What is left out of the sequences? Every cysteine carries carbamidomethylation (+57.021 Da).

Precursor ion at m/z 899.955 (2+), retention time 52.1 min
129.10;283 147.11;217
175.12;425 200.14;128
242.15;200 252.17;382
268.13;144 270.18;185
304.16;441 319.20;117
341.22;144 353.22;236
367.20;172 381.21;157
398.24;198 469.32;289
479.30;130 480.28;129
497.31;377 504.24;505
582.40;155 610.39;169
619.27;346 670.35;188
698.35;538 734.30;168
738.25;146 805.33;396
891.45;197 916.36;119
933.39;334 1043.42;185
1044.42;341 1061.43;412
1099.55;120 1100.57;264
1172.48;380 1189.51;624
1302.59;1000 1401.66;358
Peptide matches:
1. (fo)-KIQVLQQQADDAEER	strong
Theoretical neutral mass: 1797.8857 Da | Intensity explained: 73% | Cleavages seen: 11 of 14 | Neutral mass: 1797.895 Da | Stretches of unproven order: K1-I2, A12-E13
Explained peaks: 1302.59 -> y11, 1189.51 -> y10, 504.24 -> y4, 304.16 -> y2, 175.12 -> y1, 805.33 -> y7, 252.17 -> b2-H2O, 1172.48 -> y10-NH3, 497.31 -> b4, 1401.66 -> y12, 619.27 -> y5, 1044.42 -> y9-NH3, 933.39 -> y8, 469.32 -> a4, 129.10 -> a1, 242.15 -> internal IQ, 398.24 -> b3, 270.18 -> b2, 610.39 -> b5, 734.30 -> y6, 381.21 -> b3-NH3, 582.40 -> a5, 341.22 -> internal IQV, 479.30 -> b4-H2O, 480.28 -> b4-NH3, 916.36 -> y8-NH3

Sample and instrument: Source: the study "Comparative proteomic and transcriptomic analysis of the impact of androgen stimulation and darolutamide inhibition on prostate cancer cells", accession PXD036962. The sample was obtained from Homo sapiens. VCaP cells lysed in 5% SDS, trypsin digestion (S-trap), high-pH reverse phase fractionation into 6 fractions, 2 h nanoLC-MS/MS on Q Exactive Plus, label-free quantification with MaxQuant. Conditions of this sample: strain: VCaP; material: prostate cancer cell line. Digestion of the proteins employed trypsin. The spectra come from Q Exactive Plus, and fragmentation was by HCD.